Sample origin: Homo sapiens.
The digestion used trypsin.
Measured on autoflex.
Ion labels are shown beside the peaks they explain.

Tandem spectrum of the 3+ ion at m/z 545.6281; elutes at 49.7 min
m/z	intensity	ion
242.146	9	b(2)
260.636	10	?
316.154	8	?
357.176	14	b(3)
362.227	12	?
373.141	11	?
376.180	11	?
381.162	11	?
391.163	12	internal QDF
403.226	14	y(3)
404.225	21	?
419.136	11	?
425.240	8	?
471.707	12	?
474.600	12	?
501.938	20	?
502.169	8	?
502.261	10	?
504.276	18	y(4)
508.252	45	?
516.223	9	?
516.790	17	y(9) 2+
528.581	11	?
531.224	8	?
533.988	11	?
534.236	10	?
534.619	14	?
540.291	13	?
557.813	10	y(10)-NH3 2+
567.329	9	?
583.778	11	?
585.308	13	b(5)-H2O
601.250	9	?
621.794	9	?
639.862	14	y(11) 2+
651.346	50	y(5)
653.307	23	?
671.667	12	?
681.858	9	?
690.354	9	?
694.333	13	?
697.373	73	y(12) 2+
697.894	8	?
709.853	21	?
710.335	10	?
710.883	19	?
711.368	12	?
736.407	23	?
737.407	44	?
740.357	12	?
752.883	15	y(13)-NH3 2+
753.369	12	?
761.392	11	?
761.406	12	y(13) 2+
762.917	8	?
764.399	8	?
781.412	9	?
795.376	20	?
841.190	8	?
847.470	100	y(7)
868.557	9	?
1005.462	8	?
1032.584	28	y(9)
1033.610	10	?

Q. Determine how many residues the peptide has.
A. Number of residues: 14.

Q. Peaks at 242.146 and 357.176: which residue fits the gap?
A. For a gap of 115.030, the match is aspartate (D), with residue mass 115.027.

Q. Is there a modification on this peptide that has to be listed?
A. No reportable modification.

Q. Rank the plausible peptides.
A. LQDFVGKPVFTVER, 0.99

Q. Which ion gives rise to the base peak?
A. m/z 847.470 is labelled y(7), which refers to the last 7 residues (PVFTVER), charge 1+.

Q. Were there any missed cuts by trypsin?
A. Count: 0.

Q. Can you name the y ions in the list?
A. y3, y4, y5, y7, y9, y11, y12 and y13.